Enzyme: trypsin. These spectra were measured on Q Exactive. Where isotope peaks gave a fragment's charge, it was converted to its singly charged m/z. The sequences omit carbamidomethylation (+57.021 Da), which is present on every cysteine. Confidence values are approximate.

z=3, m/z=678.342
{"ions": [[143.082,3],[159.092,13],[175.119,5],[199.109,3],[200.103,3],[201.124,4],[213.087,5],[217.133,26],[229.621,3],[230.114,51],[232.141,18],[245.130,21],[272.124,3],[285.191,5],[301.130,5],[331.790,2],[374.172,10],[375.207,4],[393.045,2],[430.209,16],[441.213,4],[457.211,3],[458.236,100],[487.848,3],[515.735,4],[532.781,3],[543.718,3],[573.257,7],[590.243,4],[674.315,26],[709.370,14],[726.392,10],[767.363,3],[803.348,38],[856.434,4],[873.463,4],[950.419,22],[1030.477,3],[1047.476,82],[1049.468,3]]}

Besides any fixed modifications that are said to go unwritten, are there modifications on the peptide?
None to report.

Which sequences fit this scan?
AAGLWNLFIPFETDPEGR
Probability: 99%

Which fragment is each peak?
143.082	b2
159.092	immonium W
175.119	y1
200.103	b3
213.087	internal DP
217.133	internal PF-CO
229.621	y4^2+
232.141	y2
245.130	internal PF
301.130	internal WN
374.172	internal PFE
441.213	y4-NH3
458.236	y4
573.257	y5
590.243	internal PFETD
674.315	y6
709.370	b7-NH3
726.392	b7
803.348	y7
856.434	b8-NH3
873.463	b8
950.419	y8
1047.476	y9

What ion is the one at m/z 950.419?
The ion at m/z 950.419 is y8, corresponding to the last 8 residues (FETDPEGR), charge 1+.

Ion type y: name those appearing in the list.
y1, y2, y4, y5, y6, y7, y8 and y9.

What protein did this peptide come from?
Acyl-CoA dehydrogenase family member 10 (NEMVEDRAFT_v1g102677, A7S305), residues 670 to 687.